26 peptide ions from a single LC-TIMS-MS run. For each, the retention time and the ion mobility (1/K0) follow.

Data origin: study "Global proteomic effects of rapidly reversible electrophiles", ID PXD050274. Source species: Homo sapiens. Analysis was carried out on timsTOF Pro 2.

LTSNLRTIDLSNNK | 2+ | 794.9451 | 26.1 min | 1.058
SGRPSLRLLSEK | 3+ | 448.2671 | 23.3 min | 0.773
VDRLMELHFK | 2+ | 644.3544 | 28.2 min | 0.976
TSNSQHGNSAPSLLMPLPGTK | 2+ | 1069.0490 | 32.8 min | 1.212
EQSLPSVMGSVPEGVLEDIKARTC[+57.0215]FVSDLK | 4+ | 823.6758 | 47.1 min | 1.079
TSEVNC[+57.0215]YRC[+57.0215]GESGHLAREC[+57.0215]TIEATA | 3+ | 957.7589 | 23.0 min | 1.068
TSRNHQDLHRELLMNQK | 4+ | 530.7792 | 17.8 min | 0.829
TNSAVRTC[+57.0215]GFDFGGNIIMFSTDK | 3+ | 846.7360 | 41.1 min | 0.956
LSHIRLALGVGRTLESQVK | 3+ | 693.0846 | 29.9 min | 1.005
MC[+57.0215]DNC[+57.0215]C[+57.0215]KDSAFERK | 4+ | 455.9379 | 15.7 min | 0.746
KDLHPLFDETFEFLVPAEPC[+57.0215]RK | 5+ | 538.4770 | 42.0 min | 0.873
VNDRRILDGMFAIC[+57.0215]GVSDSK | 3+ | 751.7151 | 35.9 min | 0.935
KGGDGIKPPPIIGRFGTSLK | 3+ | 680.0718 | 31.3 min | 1.008
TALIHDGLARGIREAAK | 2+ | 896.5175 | 24.3 min | 1.126
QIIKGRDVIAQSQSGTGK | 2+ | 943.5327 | 19.1 min | 1.120
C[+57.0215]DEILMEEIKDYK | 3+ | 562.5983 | 34.1 min | 0.861
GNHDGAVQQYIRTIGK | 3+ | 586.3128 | 26.6 min | 0.878
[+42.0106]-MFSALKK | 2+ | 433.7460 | 32.0 min | 0.781
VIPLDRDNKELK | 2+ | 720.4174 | 20.9 min | 1.014
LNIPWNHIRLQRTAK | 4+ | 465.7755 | 29.2 min | 0.769
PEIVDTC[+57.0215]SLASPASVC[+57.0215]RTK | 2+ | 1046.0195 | 28.4 min | 1.199
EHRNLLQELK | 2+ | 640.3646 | 24.3 min | 0.964
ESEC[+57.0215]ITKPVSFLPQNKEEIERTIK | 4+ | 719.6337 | 30.9 min | 0.941
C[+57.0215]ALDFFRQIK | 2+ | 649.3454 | 36.3 min | 0.973
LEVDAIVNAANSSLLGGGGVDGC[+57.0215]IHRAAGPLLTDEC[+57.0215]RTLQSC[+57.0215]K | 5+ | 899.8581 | 42.7 min | 1.101
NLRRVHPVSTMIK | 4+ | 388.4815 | 18.7 min | 0.761